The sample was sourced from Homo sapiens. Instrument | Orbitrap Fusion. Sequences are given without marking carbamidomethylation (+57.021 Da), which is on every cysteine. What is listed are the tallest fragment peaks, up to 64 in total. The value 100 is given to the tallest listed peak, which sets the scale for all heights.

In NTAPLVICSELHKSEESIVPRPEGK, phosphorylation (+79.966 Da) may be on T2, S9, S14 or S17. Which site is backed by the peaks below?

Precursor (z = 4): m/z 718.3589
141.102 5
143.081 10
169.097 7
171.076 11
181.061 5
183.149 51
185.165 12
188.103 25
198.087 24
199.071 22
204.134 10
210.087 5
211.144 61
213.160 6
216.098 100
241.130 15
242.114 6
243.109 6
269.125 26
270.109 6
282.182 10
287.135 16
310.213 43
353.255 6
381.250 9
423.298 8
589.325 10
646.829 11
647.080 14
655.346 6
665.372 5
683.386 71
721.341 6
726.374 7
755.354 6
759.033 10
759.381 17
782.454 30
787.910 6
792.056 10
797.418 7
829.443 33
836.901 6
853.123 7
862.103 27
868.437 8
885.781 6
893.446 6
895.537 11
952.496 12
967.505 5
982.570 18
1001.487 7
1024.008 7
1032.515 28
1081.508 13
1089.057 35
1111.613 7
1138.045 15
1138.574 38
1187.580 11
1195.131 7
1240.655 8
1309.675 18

For y9 at 982.570, y10 at 1111.613 and y11 at 1240.655, S14 gives a match and placement on S17 gives none. Supporting ion data: y14++ at 836.901 and y15++ at 893.446. Fit: S14, not S9. With the modification on S14 there is a fit to b2 at 216.098, b3 at 287.135 and y22+++ at 862.103; with it on T2 there is not. S14 carries the modification: NTAPLVICSELHKS[Phospho]EESIVPRPEGK.

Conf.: firm
Ions assigned: 141.10 = int AP-CO, 169.10 = int AP, 183.15 = int PL-CO, 185.17 = int LV-CO, 188.10 = a2, 198.09 = b2-H2O, 199.07 = b2-NH3, 204.13 = y2, 211.14 = int PL, 213.16 = int LV, 216.10 = b2, 269.13 = b3-H2O, 270.11 = b3-NH3, 282.18 = int APL, 287.14 = b3, 310.21 = int PLV, 381.25 = int APLV, 423.30 = int PLVI, 646.83 = y22++++, 647.08 = y22++++ 13C, 655.35 = y12-H3PO4++, 665.37 = y6-H2O, 683.39 = y6, 721.34 = y18+++, 759.03 = y19+++, 782.45 = y7, 792.06 = y20+++, 836.90 = y14++, 862.10 = y22+++, 885.78 = y23+++, 893.45 = y15++, 895.54 = y8, 952.50 = y17-H3PO4++, 982.57 = y9, 1001.49 = y17++, 1032.52 = y18-H3PO4++, 1081.51 = y18++, 1089.06 = y19-H3PO4++, 1111.61 = y10, 1138.05 = y19++, 1187.58 = y20++, 1195.13 = y21-H3PO4++, 1240.66 = y11, 1309.68 = y12-H3PO4